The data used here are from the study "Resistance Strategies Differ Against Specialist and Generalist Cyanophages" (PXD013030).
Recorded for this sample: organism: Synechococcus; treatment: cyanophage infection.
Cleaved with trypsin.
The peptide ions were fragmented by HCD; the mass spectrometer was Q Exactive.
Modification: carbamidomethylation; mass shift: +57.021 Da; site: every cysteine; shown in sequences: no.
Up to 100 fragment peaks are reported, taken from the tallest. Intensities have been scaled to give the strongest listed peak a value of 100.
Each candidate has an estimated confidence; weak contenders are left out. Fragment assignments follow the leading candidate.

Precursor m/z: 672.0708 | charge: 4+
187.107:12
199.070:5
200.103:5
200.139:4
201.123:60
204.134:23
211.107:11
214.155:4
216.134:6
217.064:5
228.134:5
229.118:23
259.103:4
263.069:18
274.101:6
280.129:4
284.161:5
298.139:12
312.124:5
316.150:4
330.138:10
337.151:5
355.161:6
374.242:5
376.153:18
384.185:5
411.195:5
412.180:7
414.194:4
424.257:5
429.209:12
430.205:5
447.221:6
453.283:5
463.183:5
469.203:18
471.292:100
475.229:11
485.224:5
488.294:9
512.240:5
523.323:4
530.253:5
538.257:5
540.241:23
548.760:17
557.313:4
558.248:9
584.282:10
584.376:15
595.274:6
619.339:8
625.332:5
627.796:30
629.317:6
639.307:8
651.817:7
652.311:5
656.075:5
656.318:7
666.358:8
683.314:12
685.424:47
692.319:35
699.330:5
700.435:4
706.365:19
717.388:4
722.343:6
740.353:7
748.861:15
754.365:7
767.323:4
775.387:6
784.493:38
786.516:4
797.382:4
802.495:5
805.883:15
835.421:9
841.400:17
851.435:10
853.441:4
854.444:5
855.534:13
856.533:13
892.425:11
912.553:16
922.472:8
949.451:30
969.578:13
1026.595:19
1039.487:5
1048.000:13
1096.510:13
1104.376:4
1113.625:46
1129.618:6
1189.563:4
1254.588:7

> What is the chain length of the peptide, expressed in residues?
It contains 25 residues.

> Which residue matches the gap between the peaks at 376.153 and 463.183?
Here the gap is 87.030, a match for serine (S) with its residue mass of 87.032.

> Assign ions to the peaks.
199.070 b2-CH4SO; 263.069 b2; 274.101 int GES; 298.139 int DLS-H2O; 316.150 int DLS; 376.153 b3; 463.183 b4; 475.229 y9²⁺; 488.294 y4; 538.257 b10²⁺; 548.760 y10²⁺; 584.282 y11²⁺; 595.274 b11²⁺; 619.339 y5; 627.796 y12²⁺; 651.817 b12²⁺; 656.075 p-CH4SO⁴⁺; 683.314 y13-H2O²⁺; 692.319 y13²⁺; 706.365 y6; 740.353 y14-NH3²⁺; 748.861 y14²⁺; 805.883 y15²⁺; 841.400 y16²⁺; 892.425 y8; 949.451 y9; 1039.487 y20-NH3²⁺; 1048.000 y20²⁺; 1096.510 y10; 1254.588 y12

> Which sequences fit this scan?
* M(+15.99)DLSKPSTQANLESAFGGESMANRK	very strong

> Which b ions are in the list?
b2, b3, b4, b10, b11 and b12.